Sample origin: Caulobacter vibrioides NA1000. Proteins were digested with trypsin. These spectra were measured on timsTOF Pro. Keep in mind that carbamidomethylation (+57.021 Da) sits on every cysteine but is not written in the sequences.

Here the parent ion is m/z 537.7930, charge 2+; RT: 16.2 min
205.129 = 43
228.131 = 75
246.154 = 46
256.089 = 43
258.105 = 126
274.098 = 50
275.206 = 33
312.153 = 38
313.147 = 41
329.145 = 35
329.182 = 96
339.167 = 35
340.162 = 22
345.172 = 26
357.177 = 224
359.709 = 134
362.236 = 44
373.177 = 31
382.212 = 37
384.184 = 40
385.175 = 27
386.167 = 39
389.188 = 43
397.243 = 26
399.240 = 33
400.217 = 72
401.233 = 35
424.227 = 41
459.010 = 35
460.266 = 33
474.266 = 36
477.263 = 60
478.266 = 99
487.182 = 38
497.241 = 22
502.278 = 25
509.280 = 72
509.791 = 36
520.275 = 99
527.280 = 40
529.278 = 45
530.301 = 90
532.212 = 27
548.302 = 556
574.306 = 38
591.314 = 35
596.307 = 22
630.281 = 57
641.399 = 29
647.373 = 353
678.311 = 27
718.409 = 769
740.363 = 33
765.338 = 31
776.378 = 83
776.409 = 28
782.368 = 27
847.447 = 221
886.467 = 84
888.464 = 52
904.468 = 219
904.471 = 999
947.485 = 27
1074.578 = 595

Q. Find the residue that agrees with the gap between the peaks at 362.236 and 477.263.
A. The match is aspartate (D): gap 115.027, residue mass 115.027.

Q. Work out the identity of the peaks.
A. y(2) at 275.206, y(3) at 362.236, y(4) at 477.263, y(5) at 548.302, y(6) at 647.373, y(7) at 718.409, y(7)++ at 359.709, y(8) at 847.447, y(8)++ at 424.227, y(9) at 904.471, y(10)++ at 509.280, b(3) at 228.131, b(4) at 357.177, b(6) at 527.280, y(9)-H2O at 886.467, b(4)-H2O at 339.167, b(9)-H2O at 782.368, a(4) at 329.182, precursor-NH3++ at 529.278, precursor at 1074.578, int GEA at 258.105

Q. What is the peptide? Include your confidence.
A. GIGEAVADSKK
Probability: 99%

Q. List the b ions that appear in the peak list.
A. b3, b4 and b6.

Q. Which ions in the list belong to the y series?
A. y2, y3, y4, y5, y6, y7, y8, y9 and y10.

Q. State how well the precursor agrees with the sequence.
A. The m/z calculates to 537.7931, so the error is -0.2 ppm.

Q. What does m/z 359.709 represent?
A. The ion observed at m/z 359.709 is y(7)++. It represents the last 7 residues (AVADSKK), charge 2+.